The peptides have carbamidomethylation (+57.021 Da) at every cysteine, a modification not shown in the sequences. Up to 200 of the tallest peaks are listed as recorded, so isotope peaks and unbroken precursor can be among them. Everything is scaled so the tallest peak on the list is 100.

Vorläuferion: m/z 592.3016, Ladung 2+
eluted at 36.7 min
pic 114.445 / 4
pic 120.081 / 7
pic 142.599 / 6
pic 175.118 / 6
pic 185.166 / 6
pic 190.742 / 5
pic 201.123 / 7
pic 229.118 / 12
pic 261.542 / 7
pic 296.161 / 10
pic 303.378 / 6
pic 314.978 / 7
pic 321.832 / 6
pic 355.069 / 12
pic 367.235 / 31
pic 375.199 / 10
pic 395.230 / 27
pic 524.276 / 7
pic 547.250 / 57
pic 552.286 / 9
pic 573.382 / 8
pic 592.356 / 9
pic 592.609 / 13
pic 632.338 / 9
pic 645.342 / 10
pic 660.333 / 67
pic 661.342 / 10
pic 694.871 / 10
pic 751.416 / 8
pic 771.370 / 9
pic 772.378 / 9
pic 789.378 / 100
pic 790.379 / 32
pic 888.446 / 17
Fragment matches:
mz,ion
175.12,y1
201.12,int(VE-CO)
229.12,int(VE)
296.16,b3
367.24,a4
375.20,y3
395.23,b4
524.28,b5
547.25,y5
660.33,y6
661.34,y6 isotope
771.37,y7-H2O
772.38,y7-H2O isotope
789.38,y7
790.38,y7 isotope
888.45,y8
Sequence: [-17.0265]-QALVELGDEAR
Assignment confidence: 99%
Competing matches: none in contention
Elemental formula: C50H82N14O19
Share of listed intensity explained: 74%
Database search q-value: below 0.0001
Protein: Aspartyl/glutamyl-tRNA(Asn/Gln) amidotransferase subunit B (gatB, A0A0D8FYL8)
Residues: 473-483
Organism: Ferrimicrobium acidiphilum
Precursor neutral mass: 1182.589 Da
Order taken from the database: Q1-L3, G7-D8, E9-A10

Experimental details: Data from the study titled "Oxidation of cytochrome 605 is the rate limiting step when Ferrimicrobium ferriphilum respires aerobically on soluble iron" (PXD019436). Sample species: Ferrimicrobium acidiphilum DSM 19497. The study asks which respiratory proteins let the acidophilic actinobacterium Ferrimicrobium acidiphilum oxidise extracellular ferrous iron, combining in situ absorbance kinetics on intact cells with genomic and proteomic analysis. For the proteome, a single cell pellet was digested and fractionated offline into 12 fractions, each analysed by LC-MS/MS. Conditions of this sample: strain: DSM 19497; material: cells. Proteins were proteolysed with trypsin. Acquisition details: instrument Orbitrap Fusion, fragmentation HCD.